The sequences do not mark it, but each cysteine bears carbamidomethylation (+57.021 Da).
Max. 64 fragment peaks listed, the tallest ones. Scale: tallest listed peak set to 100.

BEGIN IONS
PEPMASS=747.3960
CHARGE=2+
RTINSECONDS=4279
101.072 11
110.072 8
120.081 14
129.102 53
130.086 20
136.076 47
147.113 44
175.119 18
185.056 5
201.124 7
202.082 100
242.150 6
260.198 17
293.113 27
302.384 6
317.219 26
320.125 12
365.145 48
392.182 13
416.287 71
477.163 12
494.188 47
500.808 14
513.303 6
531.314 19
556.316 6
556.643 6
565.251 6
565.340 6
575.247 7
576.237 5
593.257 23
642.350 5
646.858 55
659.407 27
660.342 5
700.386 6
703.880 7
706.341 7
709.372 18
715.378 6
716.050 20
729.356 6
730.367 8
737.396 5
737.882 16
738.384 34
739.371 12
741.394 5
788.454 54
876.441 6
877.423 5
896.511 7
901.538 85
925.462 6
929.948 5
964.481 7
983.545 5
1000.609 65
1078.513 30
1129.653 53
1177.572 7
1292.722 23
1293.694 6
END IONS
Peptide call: SNYEVLEKDVGLK
P(correct): 0.99
Formula: C66H108N16O23
Calculated mass: 1492.7773 Da
Error: +0.1 ppm
Bonds covered: 12 of 12
From protein: Focal adhesion kinase 1 (PTK2, Q05397)
Species: Homo sapiens
Neutral mass: 1492.777 Da
Stretches of unproven order: none
Peak assignments: 129.102 y1-H2O, 130.086 y1-NH3, 136.076 imm Y, 147.113 y1, 185.056 b2-NH3, 202.082 b2, 260.198 y2, 293.113 internal YE, 317.219 y3, 365.145 b3, 392.182 internal YEV, 416.287 y4, 477.163 b4-NH3, 494.188 b4, 500.808 y9^2, 513.303 y5-H2O, 531.314 y5, 556.316 y10-H2O^2, 575.247 b5-H2O, 576.237 b5-NH3, 593.257 b5, 646.858 y11^2, 659.407 y6, 703.880 y12^2, 706.341 b6, 738.384 precursor-H2O^2, 788.454 y7, 901.538 y8, 1000.609 y9, 1078.513 b9, 1129.653 y10, 1177.572 b10, 1292.722 y11

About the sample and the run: Sample origin: Homo sapiens. Recorded for this sample: material: cultured breast cancer cells; fraction: 01. Peptides were generated by digestion with trypsin. Fragmentation | HCD.